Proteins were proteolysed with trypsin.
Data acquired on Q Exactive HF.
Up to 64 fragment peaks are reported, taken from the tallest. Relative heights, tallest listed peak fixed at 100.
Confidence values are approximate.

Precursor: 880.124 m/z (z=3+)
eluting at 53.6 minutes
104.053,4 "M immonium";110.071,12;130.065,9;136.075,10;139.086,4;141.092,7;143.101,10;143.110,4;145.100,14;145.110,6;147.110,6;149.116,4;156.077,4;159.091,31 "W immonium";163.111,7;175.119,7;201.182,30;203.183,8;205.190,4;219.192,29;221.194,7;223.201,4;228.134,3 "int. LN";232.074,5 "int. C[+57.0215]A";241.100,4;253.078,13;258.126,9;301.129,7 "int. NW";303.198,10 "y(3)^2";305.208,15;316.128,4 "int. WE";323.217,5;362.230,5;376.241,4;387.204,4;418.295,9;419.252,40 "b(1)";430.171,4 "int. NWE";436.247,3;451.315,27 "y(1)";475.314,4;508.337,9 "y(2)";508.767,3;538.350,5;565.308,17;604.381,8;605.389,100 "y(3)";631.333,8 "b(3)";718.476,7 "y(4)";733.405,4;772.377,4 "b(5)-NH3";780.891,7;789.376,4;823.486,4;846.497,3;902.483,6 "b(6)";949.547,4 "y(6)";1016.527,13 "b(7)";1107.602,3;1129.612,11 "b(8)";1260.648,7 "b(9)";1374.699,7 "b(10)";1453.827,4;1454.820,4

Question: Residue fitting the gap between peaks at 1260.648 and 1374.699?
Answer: The residue matching the gap of 114.051 is asparagine (N), residue mass 114.043.

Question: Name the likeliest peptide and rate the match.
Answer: [+304.2054]-NPDGTLNLMNWEC[+57.0215]AIPGK[+304.2054]
Conf.: very high, 99%

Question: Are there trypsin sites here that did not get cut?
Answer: Zero missed sites.